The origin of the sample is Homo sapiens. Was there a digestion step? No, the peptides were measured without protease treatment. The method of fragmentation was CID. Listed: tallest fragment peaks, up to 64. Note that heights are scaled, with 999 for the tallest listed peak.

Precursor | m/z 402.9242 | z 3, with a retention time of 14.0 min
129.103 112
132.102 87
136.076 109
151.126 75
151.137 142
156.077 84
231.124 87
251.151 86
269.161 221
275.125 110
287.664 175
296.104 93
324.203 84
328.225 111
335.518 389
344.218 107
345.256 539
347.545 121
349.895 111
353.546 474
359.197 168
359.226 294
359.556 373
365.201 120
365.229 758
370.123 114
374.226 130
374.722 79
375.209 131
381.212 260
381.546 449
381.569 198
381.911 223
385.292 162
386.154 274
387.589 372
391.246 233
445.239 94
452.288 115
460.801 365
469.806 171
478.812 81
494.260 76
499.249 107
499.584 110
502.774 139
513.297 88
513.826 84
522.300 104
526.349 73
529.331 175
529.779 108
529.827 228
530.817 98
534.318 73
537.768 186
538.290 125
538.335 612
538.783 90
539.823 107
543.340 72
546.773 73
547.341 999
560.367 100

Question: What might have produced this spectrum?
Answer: KRFKLKHHL, confident

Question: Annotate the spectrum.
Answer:
538.335 → b8(2+)
460.801 → b7-H2O(2+)
529.827 → b8-NH3(2+)
269.161 → y2
529.331 → b8-H2O(2+)
469.806 → b7(2+)
328.225 → b5-H2O(2+)
560.367 → b4
132.102 → y1
251.151 → y2-H2O
324.203 → y5(2+)
534.318 → y4
543.340 → b4-NH3